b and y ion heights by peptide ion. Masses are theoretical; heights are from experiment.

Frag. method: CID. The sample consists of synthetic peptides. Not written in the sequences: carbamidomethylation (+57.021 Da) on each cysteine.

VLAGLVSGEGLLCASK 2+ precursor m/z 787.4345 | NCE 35
234.145(1.1) y(2)
284.197(2.1) b(3)
305.182(7.4) y(3)
341.218(8.4) b(4)
454.302(21.1) b(5)
465.213(35.8) y(4)
511.253(2.1) y(10)²⁺
553.371(27.4) b(6)
560.787(2.1) y(11)²⁺
578.297(23.2) y(5)
617.329(4.2) y(12)²⁺
640.403(15.8) b(7)
645.840(3.2) y(13)²⁺
681.358(23.2) y(14)²⁺
691.381(13.7) y(6)
697.424(12.6) b(8)
737.900(15.8) y(15)²⁺
748.402(36.8) y(7)
826.467(23.2) b(9)
877.445(12.6) y(8)
883.488(8.4) b(10)
934.466(52.6) y(9)
996.572(16.8) b(11)
1021.498(100.0) y(10)
1109.656(32.6) b(12)
1120.567(56.8) y(11)
1233.651(4.2) y(12)
1269.687(12.6) b(13)
1290.672(6.3) y(13)
1340.724(9.5) b(14)
1361.709(7.4) y(14)
1427.756(11.6) b(15)

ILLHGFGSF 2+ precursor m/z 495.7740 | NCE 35
166.086(25.0) y(1)
227.175(24.0) b(2)
253.118(9.0) y(2)
310.140(8.0) y(3)
340.259(2.0) b(3)
341.208(2.0) b(6)²⁺
382.690(7.0) y(7)²⁺
413.235(7.0) b(8)²⁺
439.232(53.0) y(8)²⁺
457.208(8.0) y(4)
477.318(65.0) b(4)
514.230(9.0) y(5)
534.340(3.0) b(5)
651.289(11.0) y(6)
681.408(32.0) b(6)
738.430(20.0) b(7)
764.373(100.0) y(7)
825.462(63.0) b(8)
877.457(21.0) y(8)

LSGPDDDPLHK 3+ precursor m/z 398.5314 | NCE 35
201.123(10.0) b(2)
247.658(9.0) y(4)²⁺
305.171(6.0) y(5)²⁺
362.685(7.0) y(6)²⁺
468.725(8.0) y(8)²⁺
470.225(2.0) b(5)
494.309(5.0) y(4)
497.235(100.0) y(9)²⁺
540.751(86.0) y(10)²⁺
585.251(2.0) b(6)
609.336(1.0) y(5)
700.278(2.0) b(7)

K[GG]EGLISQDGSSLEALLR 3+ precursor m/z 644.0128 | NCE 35
201.147(2.0) y(3)²⁺
271.650(1.0) b(4)²⁺
301.187(1.0) y(5)²⁺
371.708(3.0) b(6)²⁺
401.287(1.0) y(3)
429.209(2.0) b(3)
435.738(3.0) b(7)²⁺
444.761(3.0) y(8)²⁺
472.324(48.0) y(4)
473.272(11.0) y(9)²⁺
521.762(8.0) b(9)²⁺
530.785(3.0) y(10)²⁺
565.278(12.0) b(10)²⁺
594.815(16.0) y(11)²⁺
601.367(100.0) y(5)
608.794(14.0) b(11)²⁺
655.377(54.0) b(5)
665.336(36.0) b(12)²⁺
694.873(8.0) y(13)²⁺
714.451(57.0) y(6)
729.857(33.0) b(13)²⁺
742.409(21.0) b(6)
751.415(4.0) y(14)²⁺
765.376(25.0) b(14)²⁺
779.925(4.0) y(15)²⁺
801.483(40.0) y(7)
821.918(20.0) b(15)²⁺
844.447(1.0) y(16)²⁺
870.468(15.0) b(7)
878.460(22.0) b(16)²⁺
888.515(14.0) y(8)
945.536(19.0) y(9)
985.495(7.0) b(8)
1042.516(9.0) b(9)
1060.563(14.0) y(10)
1129.548(4.0) b(10)
1216.580(2.0) b(11)

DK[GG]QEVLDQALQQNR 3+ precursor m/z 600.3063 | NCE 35
175.119(2.0) y(1)
243.619(2.0) b(3)²⁺
273.143(9.0) y(4)²⁺
289.162(19.0) y(2)
308.140(4.0) b(4)²⁺
329.685(13.0) y(5)²⁺
357.674(8.0) b(5)²⁺
358.172(9.0) b(2)
365.204(8.0) y(6)²⁺
414.217(7.0) b(6)²⁺
417.220(53.0) y(3)
429.233(8.0) y(7)²⁺
471.730(9.0) b(7)²⁺
486.231(25.0) b(3)
535.759(22.0) b(8)²⁺
543.289(42.0) y(9)²⁺
545.279(100.0) y(4)
571.278(72.0) b(9)²⁺
592.823(8.0) y(10)²⁺
615.273(8.0) b(4)
627.820(40.0) b(10)²⁺
657.344(9.0) y(11)²⁺
658.363(57.0) y(5)
691.849(32.0) b(11)²⁺
714.342(33.0) b(5)
721.373(9.0) y(12)²⁺
729.400(21.0) y(6)
755.878(19.0) b(12)²⁺
812.900(6.0) b(13)²⁺
827.426(23.0) b(6)
842.442(4.0) y(13)²⁺
857.459(3.0) y(7)
942.453(6.0) b(7)
972.486(4.0) y(8)
1070.511(5.0) b(8)
1141.548(9.0) b(9)
1254.632(6.0) b(10)

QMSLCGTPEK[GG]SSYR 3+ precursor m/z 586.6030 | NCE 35
260.106(2.0) b(2)
338.182(2.0) y(2)
377.696(9.0) y(5)²⁺
425.214(11.0) y(3)
442.217(3.0) y(6)²⁺
460.222(4.0) b(4)
490.743(100.0) y(7)²⁺
512.246(19.0) y(4)
541.267(6.0) y(8)²⁺
569.778(27.0) y(9)²⁺
623.781(1.0) b(10)²⁺
649.793(44.0) y(10)²⁺
706.335(7.0) y(11)²⁺
749.851(29.0) y(12)²⁺
754.384(4.0) y(5)
778.322(3.0) b(7)
815.372(3.0) y(13)²⁺
883.427(2.0) y(6)
980.480(14.0) y(7)